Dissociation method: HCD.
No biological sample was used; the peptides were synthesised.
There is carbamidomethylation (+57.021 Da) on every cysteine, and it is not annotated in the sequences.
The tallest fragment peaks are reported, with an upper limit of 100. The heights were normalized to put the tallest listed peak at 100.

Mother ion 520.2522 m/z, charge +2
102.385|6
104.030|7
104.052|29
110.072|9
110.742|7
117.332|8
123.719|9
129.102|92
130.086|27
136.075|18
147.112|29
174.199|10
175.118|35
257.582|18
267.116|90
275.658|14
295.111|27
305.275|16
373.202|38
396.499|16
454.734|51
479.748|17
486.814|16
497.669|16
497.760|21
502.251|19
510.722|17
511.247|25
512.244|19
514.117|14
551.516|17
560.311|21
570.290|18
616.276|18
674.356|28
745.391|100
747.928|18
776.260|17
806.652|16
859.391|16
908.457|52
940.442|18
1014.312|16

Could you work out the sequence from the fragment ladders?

Converting the precursor at m/z 520.2522 (2+) to neutral mass gives 1038.490 Da.

y fragments, read from the C-terminus, starting with one water and one proton (19.018):
y1 175.118: +156.100 = R
y? 560.311: +385.193 = a gap (residues unknown)
y? 674.356: +114.045 = N
y? 745.391: +71.035 = A
y? 908.457: +163.066 = Y
Intact peptide (MH+) less the final y ion: 131.04 = M

These singly charged ions give only part of the sequence: MYAN[385.193]R.

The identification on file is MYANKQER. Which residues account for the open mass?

385.193 = KQE (calculated 385.196)
The peptide's calculated mass is 1038.492 Da.

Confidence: confident
Fragment matches: 175.118 [y1] | 560.311 [y4] | 674.356 [y5] | 745.391 [y6] | 373.202 [y6²⁺] | 908.457 [y7] | 454.734 [y7²⁺] | 295.111 [b2] | 267.116 [a2] | 511.247 [p-H2O²⁺] | 104.052 [immonium M] | 136.075 [immonium Y]